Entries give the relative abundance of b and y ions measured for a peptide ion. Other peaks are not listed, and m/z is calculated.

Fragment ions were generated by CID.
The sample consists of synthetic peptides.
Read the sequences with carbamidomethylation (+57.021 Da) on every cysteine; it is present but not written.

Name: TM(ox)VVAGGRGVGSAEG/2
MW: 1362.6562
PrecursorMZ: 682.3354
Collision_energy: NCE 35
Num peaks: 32
205.082 2 y2
249.090 10 b2
276.119 3 y3
348.159 20 b3
363.151 2 y4
420.173 15 y5
447.227 18 b4
459.225 2 y11++
472.753 2 b10++
501.263 5 b11++
508.760 3 y12++
518.264 17 b5
519.241 5 y6
544.779 7 b12++
558.294 3 y13++
575.286 6 b6
576.262 11 y7
580.298 10 b13++
632.307 4 b7
644.819 100 b14++
732.363 4 y8
788.408 14 b8
789.385 15 y9
845.430 5 b9
846.406 47 y10
917.444 57 y11
944.498 58 b10
1001.520 10 b11
1016.512 26 y12
1088.552 9 b12
1115.580 21 y13
1159.589 10 b13

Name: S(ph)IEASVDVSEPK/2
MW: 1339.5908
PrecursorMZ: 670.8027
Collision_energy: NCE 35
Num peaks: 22
244.166 64 y2
281.090 19 b2
373.208 81 y3
387.206 20 y7++
410.132 52 b3
460.240 54 y4
466.240 15 y9++
481.169 46 b4
530.761 56 y10++
559.309 54 y5
568.201 49 b5
587.304 21 y11++
674.336 15 y6
773.404 63 y7
782.297 32 b7
860.436 100 y8
881.365 24 b8
931.473 78 y9
968.397 20 b9
1060.516 36 y10
1097.440 29 b10
1194.493 19 b11

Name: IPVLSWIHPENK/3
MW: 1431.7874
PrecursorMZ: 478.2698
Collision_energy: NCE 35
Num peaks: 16
211.144 9 b2
261.156 9 y2
310.213 9 b3
312.659 3 y5++
462.240 3 y7++
487.251 15 y4
505.756 21 y8++
562.298 41 y9++
586.827 15 b10++
611.833 76 y10++
624.310 6 y5
643.848 3 b11++
660.359 100 y11++
696.408 3 b6
737.394 3 y6
809.492 3 b7

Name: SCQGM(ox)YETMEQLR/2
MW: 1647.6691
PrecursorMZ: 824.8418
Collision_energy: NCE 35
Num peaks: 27
248.070 7 b2
288.203 11 y2
376.129 9 b3
389.200 2 y6++
416.262 38 y3
433.150 5 b4
535.253 7 y8++
545.304 93 y4
580.185 29 b5
608.770 11 y9++
637.281 5 y10++
676.345 54 y5
701.310 52 y11++
743.249 23 b6
777.392 100 y6
781.326 27 y12++
872.291 30 b7
906.435 75 y7
973.339 16 b8
1069.498 93 y8
1104.380 27 b9
1216.534 25 y9
1233.422 20 b10
1273.555 91 y10
1361.481 9 b11
1401.614 20 y11
1474.565 21 b12

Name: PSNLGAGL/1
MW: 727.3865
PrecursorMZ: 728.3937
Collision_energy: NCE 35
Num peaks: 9
299.135 34 b3
317.182 4 y4
412.219 54 b4
430.266 20 y5
469.241 20 b5
540.278 100 b6
544.309 22 y6
597.299 22 b7
631.341 5 y7

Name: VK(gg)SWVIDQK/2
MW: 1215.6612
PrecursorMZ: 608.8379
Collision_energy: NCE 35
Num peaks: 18
275.171 22 y2
342.214 22 b2
357.700 2 b5++
390.198 22 y3
414.242 2 b6++
429.246 10 b3
471.756 5 b7++
503.282 25 y4
535.785 1 b8++
559.304 18 y8++
602.351 9 y5
615.325 3 b4
714.393 17 b5
788.430 18 y6
827.477 22 b6
875.462 100 y7
942.504 39 b7
1070.563 7 b8

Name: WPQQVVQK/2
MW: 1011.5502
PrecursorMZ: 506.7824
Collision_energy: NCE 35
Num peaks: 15
147.113 3 y1
275.171 10 y2
284.139 13 b2
365.216 14 y6++
374.240 20 y3
412.198 7 b3
413.743 100 y7++
473.308 18 y4
540.257 3 b4
601.367 52 y5
639.325 9 b5
729.425 46 y6
738.393 15 b6
826.478 66 y7
866.452 19 b7